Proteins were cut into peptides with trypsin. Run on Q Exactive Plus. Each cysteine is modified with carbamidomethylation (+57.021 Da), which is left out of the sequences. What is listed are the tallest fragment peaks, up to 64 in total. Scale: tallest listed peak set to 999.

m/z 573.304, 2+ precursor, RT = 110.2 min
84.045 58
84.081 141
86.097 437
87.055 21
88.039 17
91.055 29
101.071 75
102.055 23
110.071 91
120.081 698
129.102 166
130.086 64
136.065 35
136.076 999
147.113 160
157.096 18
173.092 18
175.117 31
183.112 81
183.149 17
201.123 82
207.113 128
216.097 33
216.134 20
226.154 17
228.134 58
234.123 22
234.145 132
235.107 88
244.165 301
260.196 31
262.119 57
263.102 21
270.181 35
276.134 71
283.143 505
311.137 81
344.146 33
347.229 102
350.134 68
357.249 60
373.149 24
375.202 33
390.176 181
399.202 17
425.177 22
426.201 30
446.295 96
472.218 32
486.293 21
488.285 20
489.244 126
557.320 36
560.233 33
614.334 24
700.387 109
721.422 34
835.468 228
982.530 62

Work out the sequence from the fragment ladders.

Precursor m/z 573.304, charge 2+, neutral mass 1144.593 Da.

y ions read from the C-terminal end; the starting point is water plus a proton (19.018):
y1 147.113: +128.095 = K
y2 234.145: +87.032 = S
y3 347.229: +113.084 = L/I
y4 446.295: +99.066 = V
y6 721.422: +275.127 = possibly F + Q, or K + M(+15.99) (order not shown)
y7 835.468: +114.046 = N
y8 982.530: +147.062 = F
The whole peptide (MH+) lies 163.07 above the last y ion, matching Y

b series, read from the N-terminus, starting from a proton (1.007):
b2 311.137: +310.130 = possibly F + Y (order not shown)
b3 425.177: +114.040 = N

The steps fix YFN<275.127>VLSK, where a mass stands for residues that they leave open. L is written for L/I.

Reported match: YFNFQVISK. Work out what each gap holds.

275.127 = FQ (calculated 275.127)
Whole peptide: calculated 1144.592 Da, measured 1144.593.

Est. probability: 99%
What each peak is: immonium Y 136.076 | immonium F 120.081 | a2 283.143 | immonium L/I 86.097 | y7 835.468 | internal-NFQ 390.176 | y1-H2O 129.102 | y1 147.113 | immonium K-NH3 84.081 | y2 234.145 | internal-NFQV 489.244 | y3 347.229 | y4 446.295 | internal-IS 201.123 | internal-IS-H2O 183.112 | b2 311.137 | immonium Q 101.071 | internal-FQ 276.134 | y1-NH3 130.086 | y8 982.530 | immonium Q-NH3 84.045 | internal-QV 228.134 | internal-FN 262.119 | y5-NH3 557.320 | y6 721.422 | internal-FQV 375.202 | internal-FN-CO 234.123 | b3 425.177 | immonium N 87.055 | internal-FQVI 488.285 | y2-H2O 216.134